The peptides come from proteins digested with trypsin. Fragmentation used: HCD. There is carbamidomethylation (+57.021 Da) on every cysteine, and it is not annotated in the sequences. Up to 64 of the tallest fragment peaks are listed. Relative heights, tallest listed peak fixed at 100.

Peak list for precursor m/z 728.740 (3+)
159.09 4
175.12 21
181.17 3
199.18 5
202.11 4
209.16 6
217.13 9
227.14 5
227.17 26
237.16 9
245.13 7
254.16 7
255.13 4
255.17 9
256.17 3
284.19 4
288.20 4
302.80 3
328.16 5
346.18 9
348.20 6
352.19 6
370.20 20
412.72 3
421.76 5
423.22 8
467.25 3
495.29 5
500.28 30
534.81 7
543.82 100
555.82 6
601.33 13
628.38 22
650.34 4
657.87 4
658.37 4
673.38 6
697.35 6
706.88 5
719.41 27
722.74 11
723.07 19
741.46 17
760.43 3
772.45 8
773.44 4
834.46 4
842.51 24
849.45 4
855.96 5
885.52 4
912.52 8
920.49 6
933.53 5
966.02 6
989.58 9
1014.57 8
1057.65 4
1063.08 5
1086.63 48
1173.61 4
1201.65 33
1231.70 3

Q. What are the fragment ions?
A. {"175.12": "y1+", "673.38": "y5+", "772.45": "y6+", "885.52": "y7+", "966.02": "y16++", "1014.57": "y17++", "254.16": "b2+", "348.20": "b6++", "412.72": "b7++", "650.34": "b11++", "706.88": "b12++", "855.96": "b15++", "920.49": "b8-NH3+", "722.74": "precursor-H2O+++", "723.07": "precursor-NH3+++", "159.09": "imm W"}

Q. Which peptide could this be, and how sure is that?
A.
1) RPGLRDELFSQLVAQLWR (confident)

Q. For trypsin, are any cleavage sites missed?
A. Yes, 1: after R5.

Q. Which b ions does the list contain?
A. b2, b6, b7, b11, b12 and b15.

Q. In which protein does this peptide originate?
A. Myosin XVB (Myo15b, I7HPW8), residues 1547 to 1564.